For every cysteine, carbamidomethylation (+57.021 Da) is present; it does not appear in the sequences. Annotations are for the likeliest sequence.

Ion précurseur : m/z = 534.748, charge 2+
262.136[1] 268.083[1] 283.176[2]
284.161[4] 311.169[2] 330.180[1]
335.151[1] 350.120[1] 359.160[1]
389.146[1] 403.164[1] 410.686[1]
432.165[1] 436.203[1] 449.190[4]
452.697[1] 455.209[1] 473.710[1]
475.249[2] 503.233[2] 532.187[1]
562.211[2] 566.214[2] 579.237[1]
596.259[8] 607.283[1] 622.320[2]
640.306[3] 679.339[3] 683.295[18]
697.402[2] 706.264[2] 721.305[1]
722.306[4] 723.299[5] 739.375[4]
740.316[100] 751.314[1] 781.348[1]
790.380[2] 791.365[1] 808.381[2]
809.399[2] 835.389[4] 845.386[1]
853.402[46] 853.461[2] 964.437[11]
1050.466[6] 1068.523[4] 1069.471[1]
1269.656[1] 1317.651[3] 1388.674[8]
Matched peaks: b3-H2O+ at 311.169 | y2+ at 335.151 | y3-NH3+ at 432.165 | y3+ at 449.190 | y4-NH3+ at 579.237 | y4+ at 596.259 | y5+ at 683.295 | y6-H2O+ at 722.306 | y6+ at 740.316 | y7-H2O+ at 835.389 | y7+ at 853.402
Peptide: NTIGSFNCR
Certainty: 99%
Modifications: only the fixed ones
Monoisotopic mass: 1067.4818 Da
Backbone bonds with an ion: 6 of 8
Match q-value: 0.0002
Taxon: Homo sapiens
Measured neutral mass: 1067.481 Da
Residues the ladder does not order: N1-T2, C8-R9

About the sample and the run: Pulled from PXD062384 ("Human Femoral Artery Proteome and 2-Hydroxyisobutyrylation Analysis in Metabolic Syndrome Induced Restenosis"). In terms of species, the sample is from Homo sapiens. The proteins had been digested by trypsin. The instrument used was timsTOF Pro. Fragments with a clear isotope pattern were recalculated as singly charged ions.